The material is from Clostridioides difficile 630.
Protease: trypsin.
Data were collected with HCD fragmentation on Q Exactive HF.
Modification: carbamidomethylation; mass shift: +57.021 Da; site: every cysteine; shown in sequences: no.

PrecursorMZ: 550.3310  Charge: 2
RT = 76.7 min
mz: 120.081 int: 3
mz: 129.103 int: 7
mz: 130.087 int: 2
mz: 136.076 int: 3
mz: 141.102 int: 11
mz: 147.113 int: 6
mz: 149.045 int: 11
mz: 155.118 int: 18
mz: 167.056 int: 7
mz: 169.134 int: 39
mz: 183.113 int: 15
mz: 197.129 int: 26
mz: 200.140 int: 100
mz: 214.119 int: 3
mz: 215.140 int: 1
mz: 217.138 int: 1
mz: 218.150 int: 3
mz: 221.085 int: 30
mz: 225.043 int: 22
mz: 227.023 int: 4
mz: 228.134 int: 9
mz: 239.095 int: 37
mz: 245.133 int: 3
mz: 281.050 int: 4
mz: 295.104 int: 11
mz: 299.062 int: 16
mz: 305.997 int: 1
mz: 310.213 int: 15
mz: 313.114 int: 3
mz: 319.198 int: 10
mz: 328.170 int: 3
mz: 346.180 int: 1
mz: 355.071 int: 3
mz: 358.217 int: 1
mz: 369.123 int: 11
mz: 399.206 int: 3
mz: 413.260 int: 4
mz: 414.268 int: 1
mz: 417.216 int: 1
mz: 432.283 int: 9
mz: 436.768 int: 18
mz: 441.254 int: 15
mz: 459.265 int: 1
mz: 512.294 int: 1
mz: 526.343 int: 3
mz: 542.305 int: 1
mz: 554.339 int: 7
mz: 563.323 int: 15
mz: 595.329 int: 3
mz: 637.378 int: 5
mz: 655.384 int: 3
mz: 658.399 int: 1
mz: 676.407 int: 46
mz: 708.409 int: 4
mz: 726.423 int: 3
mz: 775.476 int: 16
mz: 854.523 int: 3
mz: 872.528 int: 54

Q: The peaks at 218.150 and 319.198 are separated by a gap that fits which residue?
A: The separation is 101.048, consistent with threonine (T) at residue mass 101.048.

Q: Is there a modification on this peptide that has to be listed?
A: None to report.

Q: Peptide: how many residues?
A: 10 residues in total.

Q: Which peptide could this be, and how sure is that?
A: NIPVIMLTAK (prob. 99%)

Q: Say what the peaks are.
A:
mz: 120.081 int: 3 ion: ?
mz: 129.103 int: 7 ion: y1-18
mz: 130.087 int: 2 ion: y1-17
mz: 136.076 int: 3 ion: ?
mz: 141.102 int: 11 ion: ?
mz: 147.113 int: 6 ion: y1
mz: 149.045 int: 11 ion: ?
mz: 155.118 int: 18 ion: ?
mz: 167.056 int: 7 ion: ?
mz: 169.134 int: 39 ion: internal-PV-28
mz: 183.113 int: 15 ion: ?
mz: 197.129 int: 26 ion: internal-PV
mz: 200.140 int: 100 ion: a2
mz: 214.119 int: 3 ion: ?
mz: 215.140 int: 1 ion: internal-LT
mz: 217.138 int: 1 ion: internal-IM-28
mz: 218.150 int: 3 ion: y2
mz: 221.085 int: 30 ion: ?
mz: 225.043 int: 22 ion: ?
mz: 227.023 int: 4 ion: ?
mz: 228.134 int: 9 ion: b2
mz: 239.095 int: 37 ion: ?
mz: 245.133 int: 3 ion: internal-IM
mz: 281.050 int: 4 ion: ?
mz: 295.104 int: 11 ion: ?
mz: 299.062 int: 16 ion: ?
mz: 305.997 int: 1 ion: ?
mz: 310.213 int: 15 ion: internal-IPV
mz: 313.114 int: 3 ion: ?
mz: 319.198 int: 10 ion: y3
mz: 328.170 int: 3 ion: internal-MLT-18
mz: 346.180 int: 1 ion: internal-MLT
mz: 355.071 int: 3 ion: ?
mz: 358.217 int: 1 ion: internal-IML
mz: 369.123 int: 11 ion: ?
mz: 399.206 int: 3 ion: ?
mz: 413.260 int: 4 ion: ?
mz: 414.268 int: 1 ion: y4-18
mz: 417.216 int: 1 ion: internal-MLTA
mz: 432.283 int: 9 ion: y4
mz: 436.768 int: 18 ion: y8^2
mz: 441.254 int: 15 ion: internal-PVIM
mz: 459.265 int: 1 ion: internal-IMLT
mz: 512.294 int: 1 ion: ?
mz: 526.343 int: 3 ion: ?
mz: 542.305 int: 1 ion: ?
mz: 554.339 int: 7 ion: internal-PVIML
mz: 563.323 int: 15 ion: y5
mz: 595.329 int: 3 ion: ?
mz: 637.378 int: 5 ion: ?
mz: 655.384 int: 3 ion: internal-PVIMLT
mz: 658.399 int: 1 ion: y6-18
mz: 676.407 int: 46 ion: y6
mz: 708.409 int: 4 ion: ?
mz: 726.423 int: 3 ion: ?
mz: 775.476 int: 16 ion: y7
mz: 854.523 int: 3 ion: y8-18
mz: 872.528 int: 54 ion: y8

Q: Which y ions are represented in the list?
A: y1, y2, y3, y4, y5, y6, y7 and y8.

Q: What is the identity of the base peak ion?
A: Peak at m/z 200.140, assigned a2: the first 2 residues (NI), charge 1+, minus CO.

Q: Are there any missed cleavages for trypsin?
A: Count: 0.

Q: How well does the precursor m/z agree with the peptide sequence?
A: Referenced to the computed m/z of 550.3308, the error is +0.3 ppm.